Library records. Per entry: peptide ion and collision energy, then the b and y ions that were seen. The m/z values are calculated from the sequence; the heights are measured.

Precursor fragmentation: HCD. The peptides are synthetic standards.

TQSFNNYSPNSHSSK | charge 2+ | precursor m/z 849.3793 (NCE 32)
147.113 8 = y1
230.114 73 = b2
234.145 9 = y2
317.146 30 = b3
321.177 27 = y3
458.236 20 = y4
464.214 2 = b4
545.268 20 = y5
560.755 2 = y10^2
578.257 5 = b5
617.776 3 = y11^2
659.311 8 = y6
691.310 3 = y12^2
692.300 4 = b6
734.826 5 = y13^2
756.363 100 = y7
843.396 77 = y8
855.363 3 = b7
1006.459 30 = y9
1120.502 24 = y10
1234.545 28 = y11
1377.582 1 = b12
1381.613 13 = y12
1468.645 24 = y13

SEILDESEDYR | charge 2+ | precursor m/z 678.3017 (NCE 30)
175.119 6 = y1
217.082 84 = b2
330.166 44 = b3
338.182 19 = y2
443.250 4 = b4
453.209 6 = y3
513.722 1 = y8^2
582.252 6 = y4
669.284 32 = y5
798.326 35 = y6
913.353 100 = y7
1026.438 94 = y8
1139.521 25 = y9

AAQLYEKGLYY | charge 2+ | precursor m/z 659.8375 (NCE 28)
136.074 100 = imm(Y)
143.081 25 = b2
182.081 54 = y1
271.140 74 = b3
345.145 49 = y2
384.224 20 = b4
431.227 5 = b8^2
468.229 2 = y7^2
487.769 2 = b9^2
524.771 2 = y8^2
547.287 10 = b5
588.800 4 = y9^2
643.345 19 = y5
676.330 10 = b6
772.388 29 = y6
804.425 4 = b7
861.446 25 = b8
935.451 79 = y7
974.531 76 = b9
1048.535 51 = y8
1137.594 19 = b10
1176.594 4 = y9

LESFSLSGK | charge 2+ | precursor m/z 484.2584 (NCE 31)
147.113 5 = y1
204.134 6 = y2
243.134 31 = b2
291.166 16 = y3
330.166 3 = b3
404.250 6 = y4
491.282 17 = y5
638.351 11 = y6
725.383 100 = y7
854.425 27 = y8

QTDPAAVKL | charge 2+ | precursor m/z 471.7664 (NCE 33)
132.102 14 = y1
230.114 11 = b2
260.197 100 = y2
299.700 74 = y6^2
345.140 5 = b3
357.213 4 = y7^2
359.265 25 = y3
406.219 15 = b8^2
430.302 29 = y4
501.340 29 = y5
513.230 2 = b5
584.267 8 = b6
598.392 76 = y6
683.336 5 = b7
713.419 15 = y7
811.431 1 = b8
814.467 7 = y8

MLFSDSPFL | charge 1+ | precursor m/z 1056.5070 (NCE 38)
132.102 1 = y1
245.132 100 = b2
279.170 39 = y2
376.223 30 = y3
392.200 10 = b3
463.255 3 = y4
479.232 2 = b4
594.259 1 = b5